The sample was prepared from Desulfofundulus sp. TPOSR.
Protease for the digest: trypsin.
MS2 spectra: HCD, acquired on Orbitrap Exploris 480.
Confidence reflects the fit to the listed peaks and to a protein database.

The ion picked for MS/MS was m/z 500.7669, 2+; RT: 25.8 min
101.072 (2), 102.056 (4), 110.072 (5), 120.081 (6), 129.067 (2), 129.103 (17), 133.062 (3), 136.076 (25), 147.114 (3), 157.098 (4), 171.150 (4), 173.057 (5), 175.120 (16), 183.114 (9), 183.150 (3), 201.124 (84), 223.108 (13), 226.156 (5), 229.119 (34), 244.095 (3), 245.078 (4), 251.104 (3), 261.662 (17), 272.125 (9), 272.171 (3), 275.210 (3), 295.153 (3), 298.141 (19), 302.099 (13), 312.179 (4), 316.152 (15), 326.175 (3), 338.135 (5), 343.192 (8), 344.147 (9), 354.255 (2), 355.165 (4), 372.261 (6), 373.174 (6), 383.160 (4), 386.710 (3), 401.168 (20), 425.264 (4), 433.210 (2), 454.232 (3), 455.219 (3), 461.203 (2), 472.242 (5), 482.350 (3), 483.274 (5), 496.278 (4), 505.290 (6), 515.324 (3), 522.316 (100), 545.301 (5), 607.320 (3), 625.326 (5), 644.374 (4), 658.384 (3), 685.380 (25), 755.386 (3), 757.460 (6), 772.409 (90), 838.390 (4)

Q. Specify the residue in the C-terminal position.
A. Arginine, written R.

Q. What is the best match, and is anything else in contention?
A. DLSYPLHR (0.99)

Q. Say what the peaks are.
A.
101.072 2 none
102.056 4 none
110.072 5 imm. H
120.081 6 none
129.067 2 none
129.103 17 none
133.062 3 none
136.076 25 imm. Y
147.114 3 none
157.098 4 none
171.150 4 none
173.057 5 none
175.120 16 y1
183.114 9 none
183.150 3 none
201.124 84 a2
223.108 13 int. SY-CO
226.156 5 none
229.119 34 b2
244.095 3 none
245.078 4 none
251.104 3 int. SY
261.662 17 y4(2+)
272.125 9 none
272.171 3 none
275.210 3 none
295.153 3 y2-NH3
298.141 19 b3-H2O
302.099 13 none
312.179 4 y2
316.152 15 b3
326.175 3 none
338.135 5 none
343.192 8 y5(2+)
344.147 9 none
354.255 2 none
355.165 4 none
372.261 6 none
373.174 6 none
383.160 4 none
386.710 3 y6(2+)
401.168 20 none
425.264 4 y3
433.210 2 none
454.232 3 none
455.219 3 none
461.203 2 b4-H2O
472.242 5 none
482.350 3 none
483.274 5 none
496.278 4 none
505.290 6 y4-NH3
515.324 3 none
522.316 100 y4
545.301 5 none
607.320 3 none
625.326 5 none
644.374 4 none
658.384 3 none
685.380 25 y5
755.386 3 y6-NH3
757.460 6 none
772.409 90 y6
838.390 4 none

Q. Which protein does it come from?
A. Threonine--tRNA ligase (thrS, A0A1M6F7E6, Desulfofundulus thermosubterraneus), residues 46 to 53.